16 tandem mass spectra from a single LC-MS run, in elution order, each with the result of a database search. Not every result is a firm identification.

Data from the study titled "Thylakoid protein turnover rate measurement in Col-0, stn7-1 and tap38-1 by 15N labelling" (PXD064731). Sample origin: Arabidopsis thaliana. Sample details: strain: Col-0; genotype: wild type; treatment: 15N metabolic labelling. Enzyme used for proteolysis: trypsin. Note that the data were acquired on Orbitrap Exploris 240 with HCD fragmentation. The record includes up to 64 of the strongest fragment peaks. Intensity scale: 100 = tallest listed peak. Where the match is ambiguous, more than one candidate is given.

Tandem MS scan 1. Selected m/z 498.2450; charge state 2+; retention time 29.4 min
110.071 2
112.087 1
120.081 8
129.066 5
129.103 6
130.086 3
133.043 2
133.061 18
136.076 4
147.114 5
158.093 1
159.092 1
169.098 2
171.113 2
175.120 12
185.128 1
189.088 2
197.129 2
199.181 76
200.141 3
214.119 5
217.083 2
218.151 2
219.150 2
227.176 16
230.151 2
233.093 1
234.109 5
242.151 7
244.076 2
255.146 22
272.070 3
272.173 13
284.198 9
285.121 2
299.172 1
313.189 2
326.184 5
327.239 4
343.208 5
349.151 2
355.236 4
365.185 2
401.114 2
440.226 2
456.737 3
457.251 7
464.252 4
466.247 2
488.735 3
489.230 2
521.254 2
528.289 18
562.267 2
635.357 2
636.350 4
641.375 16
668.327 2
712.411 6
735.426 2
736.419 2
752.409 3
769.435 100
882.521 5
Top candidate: VNYANISTN
Certainty: weak
Competing matches: none
Peak assignments:
m/z 133.061: y(1)+
m/z 234.109: y(2)+
m/z 214.119: b(2)+
m/z 136.076: imm Y
m/z 217.083: y(2)-NH3+
m/z 489.230: prec-H2O++
m/z 562.267: b(5)+

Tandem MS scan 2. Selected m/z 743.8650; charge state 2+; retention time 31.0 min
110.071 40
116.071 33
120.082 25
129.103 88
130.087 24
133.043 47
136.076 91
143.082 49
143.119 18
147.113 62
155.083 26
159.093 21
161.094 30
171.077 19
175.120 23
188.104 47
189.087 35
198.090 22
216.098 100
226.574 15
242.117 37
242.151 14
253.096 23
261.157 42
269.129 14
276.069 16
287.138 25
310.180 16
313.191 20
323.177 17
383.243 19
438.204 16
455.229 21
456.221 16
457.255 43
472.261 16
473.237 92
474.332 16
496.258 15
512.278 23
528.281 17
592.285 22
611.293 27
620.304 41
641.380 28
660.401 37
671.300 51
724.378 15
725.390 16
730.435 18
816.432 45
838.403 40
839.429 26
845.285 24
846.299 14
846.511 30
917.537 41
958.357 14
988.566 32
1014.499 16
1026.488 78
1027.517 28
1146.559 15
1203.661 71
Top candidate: PGSVNTDPVFPN[+0.9840]NK
Certainty: moderate
Competing matches: PGSVNTDPVFPNN[+0.9840]K (very weak)
The site of the modification is ambiguous.
Peak assignments (first sequence):
m/z 473.237: y(4)+
m/z 129.103: y(1)-H2O+
m/z 147.113: y(1)+
m/z 671.300: b(7)+
m/z 816.432: y(7)+
m/z 261.157: y(2)+
m/z 620.304: y(5)+
m/z 242.117: b(3)+
m/z 155.083: b(2)+
m/z 120.082: imm F
m/z 130.087: y(1)-NH3+
m/z 455.229: b(5)+
m/z 323.177: b(4)-H2O+
m/z 438.204: b(5)-NH3+
m/z 1014.499: b(10)+
m/z 456.221: y(4)-NH3+
m/z 1146.559: y(10)+

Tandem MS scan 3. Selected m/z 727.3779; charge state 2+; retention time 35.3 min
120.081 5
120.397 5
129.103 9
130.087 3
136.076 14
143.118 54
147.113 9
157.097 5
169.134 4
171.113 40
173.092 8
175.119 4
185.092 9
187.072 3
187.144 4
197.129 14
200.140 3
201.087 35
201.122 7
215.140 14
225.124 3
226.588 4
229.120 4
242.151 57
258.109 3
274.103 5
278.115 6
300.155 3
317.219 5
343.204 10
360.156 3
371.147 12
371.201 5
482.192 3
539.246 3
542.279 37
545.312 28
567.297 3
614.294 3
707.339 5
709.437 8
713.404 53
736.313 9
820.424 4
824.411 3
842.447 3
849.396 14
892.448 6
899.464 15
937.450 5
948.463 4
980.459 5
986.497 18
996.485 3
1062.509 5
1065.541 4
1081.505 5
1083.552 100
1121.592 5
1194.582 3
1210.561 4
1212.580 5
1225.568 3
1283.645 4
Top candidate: GIAEPSGEPAPMGLK
Certainty: very strong
Competing matches: none
Bonds covered: 10 of 14 | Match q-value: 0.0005 | Cleavage: one end was not made by the enzyme
Peak assignments:
m/z 1083.552: y(11)+
m/z 242.151: b(3)+
m/z 143.118: a(2)+
m/z 713.404: y(7)+
m/z 171.113: b(2)+
m/z 542.279: y(11)++
m/z 201.087: int AE
m/z 545.312: y(5)+
m/z 986.497: y(10)+
m/z 899.464: y(9)+
m/z 129.103: y(1)-H2O+
m/z 147.113: y(1)+
m/z 185.092: int PS
m/z 173.092: int AE-CO
m/z 157.097: int PS-CO
m/z 274.103: int SGE
m/z 317.219: y(3)+
m/z 1283.645: y(13)+
m/z 1065.541: y(11)-H2O+
m/z 539.246: int PSGEPA
m/z 842.447: y(8)+
m/z 1194.582: y(12)-H2O+
m/z 187.072: int GE
m/z 130.087: y(1)-NH3+
m/z 567.297: int PAPMGL

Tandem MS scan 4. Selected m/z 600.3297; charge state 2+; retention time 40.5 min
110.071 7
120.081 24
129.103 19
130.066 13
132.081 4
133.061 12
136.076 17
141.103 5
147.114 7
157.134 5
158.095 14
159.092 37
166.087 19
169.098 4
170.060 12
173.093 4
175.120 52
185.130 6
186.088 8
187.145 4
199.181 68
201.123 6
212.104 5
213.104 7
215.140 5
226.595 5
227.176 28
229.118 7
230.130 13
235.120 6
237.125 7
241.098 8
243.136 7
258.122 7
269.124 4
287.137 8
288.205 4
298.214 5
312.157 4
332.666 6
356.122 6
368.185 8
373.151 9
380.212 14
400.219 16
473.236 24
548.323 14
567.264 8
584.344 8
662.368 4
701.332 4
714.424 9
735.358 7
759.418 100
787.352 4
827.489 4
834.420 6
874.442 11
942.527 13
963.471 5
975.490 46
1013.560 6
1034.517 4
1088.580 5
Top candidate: WADIIKPGSVN
Certainty: strong
Competing matches: none
Bonds covered: 6 of 10 | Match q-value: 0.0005 | Cleavage: one end was not made by the enzyme
Peak assignments:
m/z 159.092: imm W
m/z 473.236: y(5)+
m/z 230.130: a(2)+
m/z 942.527: y(9)+
m/z 133.061: y(1)+
m/z 373.151: b(3)+
m/z 714.424: y(7)+
m/z 258.122: b(2)+
m/z 1013.560: y(10)+
m/z 827.489: y(8)+

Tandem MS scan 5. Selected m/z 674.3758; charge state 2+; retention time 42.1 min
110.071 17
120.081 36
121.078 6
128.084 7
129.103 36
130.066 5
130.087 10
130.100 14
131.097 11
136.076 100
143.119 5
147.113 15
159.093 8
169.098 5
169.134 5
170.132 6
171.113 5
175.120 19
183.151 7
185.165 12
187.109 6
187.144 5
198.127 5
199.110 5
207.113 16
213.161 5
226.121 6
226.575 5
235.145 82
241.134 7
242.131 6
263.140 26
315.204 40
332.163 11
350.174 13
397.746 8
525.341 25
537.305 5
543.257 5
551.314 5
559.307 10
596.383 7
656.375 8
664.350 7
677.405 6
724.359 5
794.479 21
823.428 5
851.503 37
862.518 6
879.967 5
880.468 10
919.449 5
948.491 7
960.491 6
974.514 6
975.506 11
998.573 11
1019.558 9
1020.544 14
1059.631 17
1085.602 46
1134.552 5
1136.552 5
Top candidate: YVSFGPTAPIPAK
Certainty: very strong
Competing matches: none
Bonds covered: 8 of 12 | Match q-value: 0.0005 | Cleavage: one end was not made by the enzyme
Peak assignments:
m/z 136.076: imm Y
m/z 235.145: a(2)+
m/z 1085.602: y(11)+
m/z 315.204: y(3)+
m/z 851.503: y(9)+
m/z 120.081: imm F
m/z 129.103: y(1)-H2O+
m/z 263.140: b(2)+
m/z 525.341: y(5)+
m/z 794.479: y(8)+
m/z 147.113: y(1)+
m/z 350.174: b(3)+
m/z 998.573: y(10)+
m/z 332.163: b(3)-H2O+
m/z 130.087: y(1)-NH3+
m/z 397.746: y(8)++
m/z 596.383: y(6)+
m/z 187.109: int VS
m/z 199.110: int PT
m/z 171.113: int PT-CO
m/z 169.098: int AP

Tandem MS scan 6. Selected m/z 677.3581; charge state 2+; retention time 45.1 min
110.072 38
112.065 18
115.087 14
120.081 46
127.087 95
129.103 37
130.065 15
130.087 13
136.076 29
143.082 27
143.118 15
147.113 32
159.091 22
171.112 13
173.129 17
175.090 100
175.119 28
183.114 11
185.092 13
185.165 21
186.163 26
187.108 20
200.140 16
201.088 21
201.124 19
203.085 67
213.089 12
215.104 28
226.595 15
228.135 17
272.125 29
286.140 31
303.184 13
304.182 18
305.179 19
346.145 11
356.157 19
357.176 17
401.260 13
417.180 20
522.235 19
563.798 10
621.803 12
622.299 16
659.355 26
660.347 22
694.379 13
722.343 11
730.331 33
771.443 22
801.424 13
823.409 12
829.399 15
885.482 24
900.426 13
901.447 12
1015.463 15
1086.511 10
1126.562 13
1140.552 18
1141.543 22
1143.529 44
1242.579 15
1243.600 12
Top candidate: [+42.0106]-AAGGGINPTVAVER
Certainty: very weak
Competing matches: none
Peak assignments:
m/z 175.119: y(1)+
m/z 885.482: y(8)+
m/z 771.443: y(7)+
m/z 356.157: b(5)+
m/z 185.092: b(2)+

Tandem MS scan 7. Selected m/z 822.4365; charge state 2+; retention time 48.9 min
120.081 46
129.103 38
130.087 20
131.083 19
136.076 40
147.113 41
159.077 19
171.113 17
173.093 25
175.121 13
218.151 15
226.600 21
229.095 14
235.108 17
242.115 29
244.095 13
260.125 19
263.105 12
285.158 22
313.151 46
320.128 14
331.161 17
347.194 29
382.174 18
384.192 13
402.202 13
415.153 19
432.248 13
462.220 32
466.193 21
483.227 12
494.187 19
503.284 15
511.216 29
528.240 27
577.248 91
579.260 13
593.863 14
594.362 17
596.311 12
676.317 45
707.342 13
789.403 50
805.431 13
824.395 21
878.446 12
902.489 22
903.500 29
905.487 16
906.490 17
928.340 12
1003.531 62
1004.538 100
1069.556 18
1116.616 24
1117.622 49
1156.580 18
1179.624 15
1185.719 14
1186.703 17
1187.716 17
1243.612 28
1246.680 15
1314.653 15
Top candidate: IGNNEITILVN[+0.9840]DAEK
Certainty: very strong
Competing matches: none
Bonds covered: 11 of 14 | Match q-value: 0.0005 | Protein: ATP synthase epsilon chain, chloroplastic (atpE, P09468) | Residues: 69-83
Peak assignments:
m/z 577.248: y(5)+
m/z 1003.531: y(9)+
m/z 789.403: y(7)+
m/z 676.317: y(6)+
m/z 147.113: y(1)+
m/z 129.103: y(1)-H2O+
m/z 462.220: y(4)+
m/z 511.216: b(5)-NH3+
m/z 347.194: y(3)+
m/z 528.240: b(5)+
m/z 1116.616: y(10)+
m/z 285.158: b(3)+
m/z 902.489: y(8)+
m/z 130.087: y(1)-NH3+
m/z 382.174: b(4)-NH3+
m/z 171.113: b(2)+

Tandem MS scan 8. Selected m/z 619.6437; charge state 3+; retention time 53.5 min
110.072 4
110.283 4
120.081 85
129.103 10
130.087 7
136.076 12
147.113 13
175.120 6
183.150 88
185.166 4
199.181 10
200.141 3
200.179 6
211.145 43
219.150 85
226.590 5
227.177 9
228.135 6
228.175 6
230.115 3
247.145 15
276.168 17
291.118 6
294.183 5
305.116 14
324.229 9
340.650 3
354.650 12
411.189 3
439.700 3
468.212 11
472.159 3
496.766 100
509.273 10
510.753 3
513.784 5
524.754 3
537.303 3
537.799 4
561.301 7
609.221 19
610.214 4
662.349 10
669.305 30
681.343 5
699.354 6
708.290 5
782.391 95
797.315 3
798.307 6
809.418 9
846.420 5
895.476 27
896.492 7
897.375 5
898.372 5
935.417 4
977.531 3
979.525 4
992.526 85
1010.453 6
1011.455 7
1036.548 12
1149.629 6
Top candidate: C[+39.9949]RGDHVLGGLFTGIDTR
Certainty: moderate
Competing matches: none
Peak assignments:
m/z 120.081: imm F
m/z 609.221: b(5)+
m/z 276.168: y(2)+
m/z 305.116: b(5)++
m/z 354.650: b(6)++
m/z 1036.548: y(10)+
m/z 468.212: b(9)++
m/z 662.349: y(6)+
m/z 809.418: y(7)+
m/z 561.301: y(5)+
m/z 1149.629: y(11)+
m/z 175.120: y(1)+
m/z 228.135: int LGG
m/z 708.290: b(6)+
m/z 110.072: imm H
m/z 935.417: b(9)+
m/z 979.525: y(9)+
m/z 472.159: b(4)+
m/z 439.700: b(8)++
m/z 524.754: b(10)++
m/z 411.189: b(7)++

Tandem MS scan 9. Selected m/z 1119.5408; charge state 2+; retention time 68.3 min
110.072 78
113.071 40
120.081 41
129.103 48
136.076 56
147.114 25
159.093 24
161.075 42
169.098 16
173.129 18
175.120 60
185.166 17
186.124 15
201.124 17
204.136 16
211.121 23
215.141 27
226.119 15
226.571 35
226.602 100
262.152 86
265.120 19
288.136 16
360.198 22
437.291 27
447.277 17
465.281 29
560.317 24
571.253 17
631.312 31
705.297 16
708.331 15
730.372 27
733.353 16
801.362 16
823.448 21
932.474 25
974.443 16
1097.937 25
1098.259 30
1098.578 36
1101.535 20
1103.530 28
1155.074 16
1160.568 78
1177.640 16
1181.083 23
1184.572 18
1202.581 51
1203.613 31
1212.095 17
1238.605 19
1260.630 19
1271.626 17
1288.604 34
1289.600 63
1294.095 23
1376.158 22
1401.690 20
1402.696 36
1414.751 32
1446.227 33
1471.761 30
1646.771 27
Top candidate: LTYTLDEIEGPFEVGSD[-18.0106]GSVK
Certainty: very weak
Competing matches: LTYTLDEIEGPFEVGSDGS[-18.0106]VK (very weak); LTYTLDEIEGPFEVGS[-18.0106]DGSVK (very weak)
The site of the modification is ambiguous.
Peak assignments (first sequence):
m/z 1160.568: y(12)+
m/z 1289.600: y(13)+
m/z 136.076: imm Y
m/z 129.103: y(1)-H2O+
m/z 120.081: imm F
m/z 1402.696: y(14)+
m/z 631.312: y(7)+
m/z 1103.530: y(11)+
m/z 1646.771: y(16)+
m/z 215.141: b(2)+
m/z 730.372: y(8)+
m/z 147.114: y(1)+
m/z 360.198: b(3)-H2O+

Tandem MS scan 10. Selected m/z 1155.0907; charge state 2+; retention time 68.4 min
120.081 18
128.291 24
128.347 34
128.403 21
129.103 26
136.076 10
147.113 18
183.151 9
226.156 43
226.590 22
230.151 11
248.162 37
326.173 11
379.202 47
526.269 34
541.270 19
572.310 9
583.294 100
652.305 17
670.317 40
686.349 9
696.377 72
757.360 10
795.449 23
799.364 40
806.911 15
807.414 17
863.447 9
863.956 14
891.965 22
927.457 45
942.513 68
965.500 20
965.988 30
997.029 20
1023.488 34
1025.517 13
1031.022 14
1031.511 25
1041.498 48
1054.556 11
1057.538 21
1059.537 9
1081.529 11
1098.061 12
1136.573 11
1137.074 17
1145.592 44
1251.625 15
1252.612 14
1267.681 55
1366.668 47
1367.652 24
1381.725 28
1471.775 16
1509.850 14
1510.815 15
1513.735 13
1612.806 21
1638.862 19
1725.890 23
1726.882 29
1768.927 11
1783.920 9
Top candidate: GGSGGPKEEKNPIDFVLGFMTK picked at isotope +1
Certainty: very strong
Competing matches: none
Bonds covered: 15 of 21 | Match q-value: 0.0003
Peak assignments:
m/z 583.294: y(5)+
m/z 696.377: y(6)+
m/z 942.513: y(8)+
m/z 1267.681: y(11)+
m/z 1041.498: b(11)+
m/z 379.202: y(3)+
m/z 1366.668: b(14)+
m/z 927.457: b(10)+
m/z 1145.592: prec-H2O++
m/z 226.156: int PK
m/z 670.317: b(8)+
m/z 799.364: b(9)+
m/z 248.162: y(2)+
m/z 1023.488: b(11)-H2O+
m/z 526.269: y(4)+
m/z 1726.882: b(17)+ isotope
m/z 1381.725: y(12)+
m/z 129.103: y(1)-H2O+
m/z 795.449: y(7)+
m/z 1725.890: b(17)+
m/z 891.965: b(18)++
m/z 1612.806: b(16)+
m/z 1057.538: y(9)+
m/z 965.500: b(19)++
m/z 997.029: y(17)++
m/z 541.270: b(7)+
m/z 1638.862: y(14)+
m/z 147.113: y(1)+
m/z 120.081: imm F
m/z 652.305: b(8)-H2O+
m/z 807.414: b(16)++ isotope
m/z 1251.625: b(13)+
m/z 806.911: b(16)++
m/z 863.956: b(17)++ isotope
m/z 1031.022: b(20)++
m/z 1513.735: b(15)+
m/z 1081.529: b(21)++
m/z 326.173: int PID
m/z 230.151: y(2)-H2O+
m/z 757.360: b(15)++
m/z 863.447: b(17)++
m/z 572.310: int PIDFV

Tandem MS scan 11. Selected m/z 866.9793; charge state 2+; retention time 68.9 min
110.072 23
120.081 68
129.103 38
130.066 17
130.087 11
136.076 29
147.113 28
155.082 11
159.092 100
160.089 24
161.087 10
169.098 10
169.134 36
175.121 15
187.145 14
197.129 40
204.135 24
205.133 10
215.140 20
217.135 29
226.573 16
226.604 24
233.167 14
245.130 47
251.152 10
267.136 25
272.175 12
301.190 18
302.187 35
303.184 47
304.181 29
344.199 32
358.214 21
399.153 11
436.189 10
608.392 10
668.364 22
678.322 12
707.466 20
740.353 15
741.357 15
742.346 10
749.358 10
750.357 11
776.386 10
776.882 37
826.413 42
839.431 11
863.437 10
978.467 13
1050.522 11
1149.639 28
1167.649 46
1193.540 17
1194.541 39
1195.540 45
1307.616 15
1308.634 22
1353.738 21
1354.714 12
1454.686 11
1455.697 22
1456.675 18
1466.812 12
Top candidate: RPAVALVSTNGTWITF
Certainty: moderate
Competing matches: none
Peak assignments:
m/z 159.092: imm W
m/z 120.081: imm F
m/z 1167.649: b(12)+
m/z 1149.639: b(12)-H2O+
m/z 267.136: y(2)+
m/z 668.364: b(13)-H2O++
m/z 1353.738: b(13)+
m/z 707.466: b(7)+
m/z 1466.812: b(14)+
m/z 608.392: b(6)+

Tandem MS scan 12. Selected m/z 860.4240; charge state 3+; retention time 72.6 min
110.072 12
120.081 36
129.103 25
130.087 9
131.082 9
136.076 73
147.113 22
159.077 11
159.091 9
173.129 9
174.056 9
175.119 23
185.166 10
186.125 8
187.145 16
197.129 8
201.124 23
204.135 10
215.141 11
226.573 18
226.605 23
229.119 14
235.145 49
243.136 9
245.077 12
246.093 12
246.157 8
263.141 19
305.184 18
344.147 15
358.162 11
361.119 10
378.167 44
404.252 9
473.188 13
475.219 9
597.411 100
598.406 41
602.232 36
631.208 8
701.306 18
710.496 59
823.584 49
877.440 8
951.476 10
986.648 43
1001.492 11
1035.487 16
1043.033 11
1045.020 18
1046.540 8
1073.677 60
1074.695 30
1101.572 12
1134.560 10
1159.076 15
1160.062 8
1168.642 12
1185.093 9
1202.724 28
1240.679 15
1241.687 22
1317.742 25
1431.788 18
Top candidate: VYDISTFMDEHPGGDN[+0.9840]VLLAVTGK
Certainty: moderate
Competing matches: none
Peak assignments:
m/z 136.076: imm Y
m/z 235.145: a(2)+
m/z 378.167: b(3)+
m/z 120.081: imm F
m/z 129.103: y(1)-H2O+
m/z 1241.687: y(13)+
m/z 147.113: y(1)+
m/z 263.141: b(2)+
m/z 305.184: y(3)+
m/z 1045.020: y(20)++
m/z 1159.076: y(22)++
m/z 110.072: imm H
m/z 1001.492: y(19)++
m/z 204.135: y(2)+
m/z 130.087: y(1)-NH3+
m/z 404.252: y(4)+
m/z 186.125: y(2)-H2O+
m/z 877.440: y(17)++

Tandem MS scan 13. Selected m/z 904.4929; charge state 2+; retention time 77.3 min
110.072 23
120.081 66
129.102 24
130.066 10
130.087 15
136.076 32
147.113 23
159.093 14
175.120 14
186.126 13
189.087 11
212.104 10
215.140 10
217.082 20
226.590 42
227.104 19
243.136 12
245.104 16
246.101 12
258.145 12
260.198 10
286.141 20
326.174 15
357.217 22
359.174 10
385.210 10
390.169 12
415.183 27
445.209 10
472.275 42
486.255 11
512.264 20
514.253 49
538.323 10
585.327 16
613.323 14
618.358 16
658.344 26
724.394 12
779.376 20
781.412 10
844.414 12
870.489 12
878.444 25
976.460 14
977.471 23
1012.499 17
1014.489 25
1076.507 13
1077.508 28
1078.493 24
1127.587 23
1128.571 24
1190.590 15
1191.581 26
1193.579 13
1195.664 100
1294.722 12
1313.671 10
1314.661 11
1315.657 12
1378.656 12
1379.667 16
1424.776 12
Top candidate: VN[+0.9840]GIEVPLDLVGEPLDK
Certainty: strong
Competing matches: none
Bonds covered: 7 of 16 | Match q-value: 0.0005
Peak assignments:
m/z 1195.664: y(11)+
m/z 514.253: b(5)+
m/z 472.275: y(4)+
m/z 415.183: int N[+0.9840]GIE
m/z 658.344: y(6)+
m/z 129.102: y(1)-H2O+
m/z 147.113: y(1)+
m/z 357.217: y(3)-H2O+
m/z 286.141: int N[+0.9840]GI
m/z 585.327: a(6)+
m/z 326.174: int EVP
m/z 130.087: y(1)-NH3+
m/z 613.323: b(6)+
m/z 870.489: y(8)+
m/z 1294.722: y(12)+
m/z 486.255: a(5)+
m/z 538.323: int PLDLV
m/z 385.210: b(4)+

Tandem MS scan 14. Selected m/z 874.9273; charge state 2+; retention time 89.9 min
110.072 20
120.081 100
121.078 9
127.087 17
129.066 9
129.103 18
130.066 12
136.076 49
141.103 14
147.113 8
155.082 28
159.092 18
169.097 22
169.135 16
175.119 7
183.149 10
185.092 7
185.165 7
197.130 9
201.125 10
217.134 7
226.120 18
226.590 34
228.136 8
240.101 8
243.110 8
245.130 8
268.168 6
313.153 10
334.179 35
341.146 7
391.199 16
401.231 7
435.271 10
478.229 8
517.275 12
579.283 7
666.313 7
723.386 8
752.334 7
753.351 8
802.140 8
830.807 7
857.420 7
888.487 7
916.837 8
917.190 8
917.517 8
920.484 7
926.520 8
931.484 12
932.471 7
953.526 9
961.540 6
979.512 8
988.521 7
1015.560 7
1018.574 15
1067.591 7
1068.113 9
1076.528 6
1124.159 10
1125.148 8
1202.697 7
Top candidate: TSYGFDVLLSSTSGPAF
Certainty: strong
Competing matches: none
Bonds covered: 7 of 16 | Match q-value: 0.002 | Cleavage: one end was not made by the enzyme
Peak assignments:
m/z 120.081: imm F
m/z 136.076: imm Y
m/z 334.179: y(3)+
m/z 226.120: int GPA
m/z 391.199: y(4)+
m/z 313.153: int SGPA
m/z 979.512: y(10)+
m/z 478.229: y(5)+
m/z 753.351: y(8)+
m/z 752.334: b(7)-H2O+
m/z 666.313: y(7)+
m/z 579.283: y(6)+

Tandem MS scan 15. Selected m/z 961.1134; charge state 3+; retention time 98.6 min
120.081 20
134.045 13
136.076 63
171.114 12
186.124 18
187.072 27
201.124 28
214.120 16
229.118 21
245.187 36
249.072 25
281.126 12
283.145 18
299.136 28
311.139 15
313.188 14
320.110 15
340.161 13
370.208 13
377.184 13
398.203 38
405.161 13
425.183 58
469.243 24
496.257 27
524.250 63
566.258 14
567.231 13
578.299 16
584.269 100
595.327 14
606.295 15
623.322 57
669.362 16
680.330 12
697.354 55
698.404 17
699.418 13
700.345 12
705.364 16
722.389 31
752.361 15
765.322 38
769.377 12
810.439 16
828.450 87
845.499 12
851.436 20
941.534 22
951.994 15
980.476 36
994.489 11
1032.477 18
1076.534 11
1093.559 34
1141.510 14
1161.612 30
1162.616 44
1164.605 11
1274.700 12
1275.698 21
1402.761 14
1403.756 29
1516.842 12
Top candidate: INGLDGVGEGNDLYPGGQYFDPLGLADD
Certainty: weak
Competing matches: none
Peak assignments:
m/z 136.076: imm Y
m/z 249.072: y(2)+
m/z 120.081: imm F
m/z 669.362: b(7)+
m/z 320.110: y(3)+
m/z 1141.510: b(12)+
m/z 134.045: y(1)+
m/z 700.345: y(7)+

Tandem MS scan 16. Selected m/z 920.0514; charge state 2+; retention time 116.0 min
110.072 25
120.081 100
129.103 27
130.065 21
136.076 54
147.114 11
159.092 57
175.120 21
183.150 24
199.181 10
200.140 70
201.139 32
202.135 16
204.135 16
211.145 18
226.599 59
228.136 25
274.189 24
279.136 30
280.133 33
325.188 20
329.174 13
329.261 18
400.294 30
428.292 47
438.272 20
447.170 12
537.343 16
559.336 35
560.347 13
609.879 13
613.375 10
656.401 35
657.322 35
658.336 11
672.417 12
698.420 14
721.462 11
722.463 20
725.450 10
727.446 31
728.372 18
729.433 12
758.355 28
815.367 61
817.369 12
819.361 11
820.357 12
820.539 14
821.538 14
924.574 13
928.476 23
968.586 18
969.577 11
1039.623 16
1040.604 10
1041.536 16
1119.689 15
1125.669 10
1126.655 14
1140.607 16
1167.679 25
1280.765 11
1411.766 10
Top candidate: unidentified